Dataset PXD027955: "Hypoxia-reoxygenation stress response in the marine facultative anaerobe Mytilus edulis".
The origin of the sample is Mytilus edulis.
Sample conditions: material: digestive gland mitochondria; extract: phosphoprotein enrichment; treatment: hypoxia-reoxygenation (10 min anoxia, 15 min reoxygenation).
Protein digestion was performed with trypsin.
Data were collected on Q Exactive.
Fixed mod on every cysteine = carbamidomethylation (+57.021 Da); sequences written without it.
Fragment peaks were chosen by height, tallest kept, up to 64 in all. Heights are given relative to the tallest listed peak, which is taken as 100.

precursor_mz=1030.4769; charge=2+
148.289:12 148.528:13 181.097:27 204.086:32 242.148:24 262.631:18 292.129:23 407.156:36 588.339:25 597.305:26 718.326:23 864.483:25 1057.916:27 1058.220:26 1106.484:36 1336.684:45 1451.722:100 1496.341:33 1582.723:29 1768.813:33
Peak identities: 588.34 y5+, 864.48 y7+, 1336.68 y11+, 1451.72 y12+, 1582.72 y13+, 1768.81 y15+, 292.13 b2+, 407.16 b3+
Candidates, best first:
  YQDAMDEQNTLYEVGKR | 90%
Mods: none | Molecular formula: C87H134N24O32S | Theoretical neutral mass: 2058.9317 Da | Precursor mass error: +3.7 ppm | Explained intensity: 52% | Cleavages seen: 7 of 16 | Species: Mytilus edulis | Neutral mass: 2058.939 Da | Order not shown by the fragments: Y1-Q2, E7-T10, L11-Y12, E13-R17